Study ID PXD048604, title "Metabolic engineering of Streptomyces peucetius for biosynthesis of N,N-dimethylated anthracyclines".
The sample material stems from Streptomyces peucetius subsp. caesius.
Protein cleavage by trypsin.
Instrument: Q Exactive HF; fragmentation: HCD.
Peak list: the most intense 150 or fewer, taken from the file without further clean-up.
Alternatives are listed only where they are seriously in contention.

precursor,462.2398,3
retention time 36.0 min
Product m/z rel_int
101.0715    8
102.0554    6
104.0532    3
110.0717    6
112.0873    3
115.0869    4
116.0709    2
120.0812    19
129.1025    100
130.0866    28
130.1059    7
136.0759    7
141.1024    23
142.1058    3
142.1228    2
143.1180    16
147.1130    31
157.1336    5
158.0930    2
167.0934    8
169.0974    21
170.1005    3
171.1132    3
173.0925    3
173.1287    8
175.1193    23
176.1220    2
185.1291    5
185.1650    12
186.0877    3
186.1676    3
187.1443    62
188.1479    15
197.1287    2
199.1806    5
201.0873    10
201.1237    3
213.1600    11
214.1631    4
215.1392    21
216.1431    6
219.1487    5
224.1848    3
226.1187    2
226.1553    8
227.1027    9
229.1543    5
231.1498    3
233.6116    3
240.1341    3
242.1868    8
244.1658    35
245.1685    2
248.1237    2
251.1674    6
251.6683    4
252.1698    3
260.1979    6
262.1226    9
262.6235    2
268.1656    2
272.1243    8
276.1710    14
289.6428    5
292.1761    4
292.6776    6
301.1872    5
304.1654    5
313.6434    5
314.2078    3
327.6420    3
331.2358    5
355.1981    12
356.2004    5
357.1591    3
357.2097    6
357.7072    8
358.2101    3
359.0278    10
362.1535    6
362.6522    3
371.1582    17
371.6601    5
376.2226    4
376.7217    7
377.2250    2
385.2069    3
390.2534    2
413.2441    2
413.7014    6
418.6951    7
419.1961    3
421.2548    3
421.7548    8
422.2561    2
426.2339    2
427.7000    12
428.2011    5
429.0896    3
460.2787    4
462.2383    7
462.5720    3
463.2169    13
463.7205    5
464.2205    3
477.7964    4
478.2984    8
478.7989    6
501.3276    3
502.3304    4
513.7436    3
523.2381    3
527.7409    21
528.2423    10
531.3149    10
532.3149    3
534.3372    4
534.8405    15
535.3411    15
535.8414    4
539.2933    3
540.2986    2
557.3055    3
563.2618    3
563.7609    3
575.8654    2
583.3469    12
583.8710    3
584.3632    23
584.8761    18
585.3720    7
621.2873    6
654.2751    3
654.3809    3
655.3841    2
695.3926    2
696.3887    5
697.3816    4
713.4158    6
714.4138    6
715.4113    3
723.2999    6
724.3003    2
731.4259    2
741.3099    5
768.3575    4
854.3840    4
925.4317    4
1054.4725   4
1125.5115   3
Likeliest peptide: [Carbamidomethyl]-HRDGMSLAEALK (0.40); else H[Carbamidomethyl]RDGMSLAEALK (0.25); else HRD[Carbamidomethyl]GMSLAEALK (0.05); else another sequence or form (0.30)
The doubt is over which residue is modified.
Peak identities, assuming the first: 129.1025 y1-18, 147.1130 y1, 130.0866 y1-17, 527.7409 b9^2+, 371.1582 b6^2+, 427.7000 b7^2+, 531.3149 y5, 528.2423 b9^2+ isotope, 262.1226 b4^2+, 272.1243 AEA internal, 242.1868 y2-18, 357.7072 y7-17^2+, 167.0934 a1, 130.1059 y1-18 isotope, 418.6951 b7-18^2+, 462.2383 p^3+, 362.1535 b6-18^2+, 723.2999 b6-18, 102.0554 immonium E, 357.2097 y7-18^2+, 260.1979 y2, 713.4158 y7-18, 110.0717 immonium H, 428.2011 b7^2+ isotope, 741.3099 b6, 371.6601 b6^2+ isotope, 331.2358 y3, 925.4317 b8, 1054.4725 b9, 460.2787 y4, 233.6116 b3^2+, 314.2078 y3-17, 104.0532 immonium M, 563.2618 b10^2+, 358.2101 y7-17^2+ isotope, 362.6522 b6-18^2+ isotope, 523.2381 b4, 112.0873 immonium R-17, 654.2751 b5, 419.1961 b7-18^2+ isotope, 532.3149 y5 isotope, 462.5720 p^3+ isotope, 385.2069 LAEA internal, 327.6420 b5^2+, 1125.5115 b10, 563.7609 b10^2+ isotope, 731.4259 y7, 262.6235 b4^2+ isotope, 724.3003 b6-18 isotope